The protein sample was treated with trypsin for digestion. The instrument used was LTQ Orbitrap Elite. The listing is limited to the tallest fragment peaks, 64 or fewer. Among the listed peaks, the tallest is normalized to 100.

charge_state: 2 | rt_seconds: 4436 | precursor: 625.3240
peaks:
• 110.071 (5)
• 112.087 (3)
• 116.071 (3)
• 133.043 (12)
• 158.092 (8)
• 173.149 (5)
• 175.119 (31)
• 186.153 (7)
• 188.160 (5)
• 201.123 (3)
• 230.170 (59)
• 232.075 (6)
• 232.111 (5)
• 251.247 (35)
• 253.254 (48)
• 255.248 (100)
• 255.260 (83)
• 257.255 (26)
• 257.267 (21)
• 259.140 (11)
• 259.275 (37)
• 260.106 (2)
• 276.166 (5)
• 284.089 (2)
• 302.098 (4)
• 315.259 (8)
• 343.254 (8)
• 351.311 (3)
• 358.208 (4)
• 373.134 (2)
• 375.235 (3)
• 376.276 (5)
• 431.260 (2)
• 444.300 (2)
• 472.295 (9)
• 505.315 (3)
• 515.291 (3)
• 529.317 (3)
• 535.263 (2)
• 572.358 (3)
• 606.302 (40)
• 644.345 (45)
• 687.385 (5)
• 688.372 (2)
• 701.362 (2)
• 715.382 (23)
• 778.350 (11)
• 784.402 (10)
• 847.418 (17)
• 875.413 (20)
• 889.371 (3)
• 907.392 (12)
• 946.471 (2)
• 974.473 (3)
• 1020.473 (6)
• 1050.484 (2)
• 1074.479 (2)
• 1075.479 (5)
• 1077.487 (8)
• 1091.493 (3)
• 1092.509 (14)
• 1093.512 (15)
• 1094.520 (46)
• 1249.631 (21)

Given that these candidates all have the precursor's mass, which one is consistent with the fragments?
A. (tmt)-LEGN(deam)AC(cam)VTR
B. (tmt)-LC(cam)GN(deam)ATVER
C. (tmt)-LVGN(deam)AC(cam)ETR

It's A: (tmt)-LEGN(deam)AC(cam)VTR.

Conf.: 99%
Peak labels: 112.087 = immonium R-NH3 | 133.043 = immonium C(cam) | 158.092 = y1-NH3 | 175.119 = y1 | 230.170 = tag ion | 259.140 = y2-NH3 | 276.166 = y2 | 284.089 = internal EGN(deam)-H2O | 302.098 = internal EGN(deam) | 315.259 = a1 | 343.254 = b1 | 358.208 = y3-NH3 | 373.134 = internal EGN(deam)A | 375.235 = y3 | 444.300 = a2 | 472.295 = b2 | 529.317 = b3 | 535.263 = y4 | 606.302 = y5 | 644.345 = b4 | 687.385 = a5 | 715.382 = b5 | 778.350 = y7 | 847.418 = a6 | 875.413 = b6 | 907.392 = y8 | 974.473 = b7 | 1249.631 = p